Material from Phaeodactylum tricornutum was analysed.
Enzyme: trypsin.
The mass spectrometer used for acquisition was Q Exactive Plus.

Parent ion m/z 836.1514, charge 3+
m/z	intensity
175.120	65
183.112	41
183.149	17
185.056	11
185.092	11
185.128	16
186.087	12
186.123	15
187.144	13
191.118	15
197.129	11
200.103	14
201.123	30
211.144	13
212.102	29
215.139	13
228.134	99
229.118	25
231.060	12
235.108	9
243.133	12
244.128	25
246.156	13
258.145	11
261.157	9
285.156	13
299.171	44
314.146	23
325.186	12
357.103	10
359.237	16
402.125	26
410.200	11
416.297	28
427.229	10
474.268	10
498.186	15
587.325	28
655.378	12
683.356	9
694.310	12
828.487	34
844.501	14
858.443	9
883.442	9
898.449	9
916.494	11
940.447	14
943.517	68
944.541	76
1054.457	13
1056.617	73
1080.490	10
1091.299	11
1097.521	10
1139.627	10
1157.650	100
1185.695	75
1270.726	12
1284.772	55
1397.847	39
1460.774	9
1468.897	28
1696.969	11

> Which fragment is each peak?
175.120 y1, 416.297 y3, 1185.695 y10, 1284.772 y11, 1397.847 y12, 228.134 b2, 299.171 b3, 427.229 b4, 410.200 b4-NH3, 1157.650 b22-H2O++, 185.128 LA internal, 186.087 NA internal, 187.144 LT-CO internal, 197.129 LT-H2O internal, 200.103 AQ internal, 201.123 DL-CO internal, 215.139 LT internal, 229.118 DL internal, 285.156 LGN internal, 314.146 NAQ internal

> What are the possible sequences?
INAQLGNVDLAIVQLTQALDLKR, almost certain, 99%

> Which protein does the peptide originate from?
Uncharacterized protein (PTTT1_LOCUS42083, A0A8J9SCA4), residues 397 to 419.

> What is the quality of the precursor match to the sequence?
Taking 836.1499 as the calculated m/z, the error equals +1.8 ppm.